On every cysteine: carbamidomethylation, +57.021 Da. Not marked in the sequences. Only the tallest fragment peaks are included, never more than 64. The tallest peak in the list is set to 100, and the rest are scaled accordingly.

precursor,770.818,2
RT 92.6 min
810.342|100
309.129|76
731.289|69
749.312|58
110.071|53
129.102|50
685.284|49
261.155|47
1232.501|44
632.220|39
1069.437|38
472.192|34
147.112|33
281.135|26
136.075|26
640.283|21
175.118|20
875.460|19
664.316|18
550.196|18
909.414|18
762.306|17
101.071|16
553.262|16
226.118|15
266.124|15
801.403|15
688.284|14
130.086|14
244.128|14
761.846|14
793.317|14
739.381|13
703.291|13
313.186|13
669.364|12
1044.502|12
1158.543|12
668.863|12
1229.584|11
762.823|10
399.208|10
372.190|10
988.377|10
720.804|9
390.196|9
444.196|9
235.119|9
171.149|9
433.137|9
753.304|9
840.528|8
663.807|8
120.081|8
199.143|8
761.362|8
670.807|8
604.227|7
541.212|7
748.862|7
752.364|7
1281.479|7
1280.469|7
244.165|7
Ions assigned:
- y1 +K, 147.112
- y2 +N, 261.155
- y3 +E, 390.196
- y4 +Y, 553.262
- y6 +PC, 810.342
- y7 +V, 909.414
- y8 +C, 1069.437
- y9 +Y, 1232.501
- y10^2+ +H, 685.284
- y11^2+ +A, 720.804
- b3 +[Carbamyl]-GAH, 309.129
- b4 +Y, 472.192
- b5 +C, 632.220
- b6 +V, 731.289
- b8 +PC, 988.377
- b10 +YE, 1280.469
- y1-18, 129.102
- y1-17, 130.086
- y2-17, 244.128
- y3-18, 372.190
- y6-17, 793.317
- a3, 281.135
- a4, 444.196
- a5, 604.227
- a6, 703.291
- p-17^2+, 762.306
- int(PCYE), 550.196
- imm(H), 110.071
- imm(Y), 136.075
- b10 isotope, 1281.479
Hits:
1. [Carbamyl]-GAHYCVPCYENK - very high, 99%
Calculated mass: 1539.6235 Da
Matched intensity: 66%
Bonds covered: 10 of 11
Order not fixed by the main ion series: P7-C8

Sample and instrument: This sample is of Homo sapiens origin. Recorded for this sample: material: cell line; strain: 59M. The proteins were cleaved with trypsin. Fragmentation by HCD.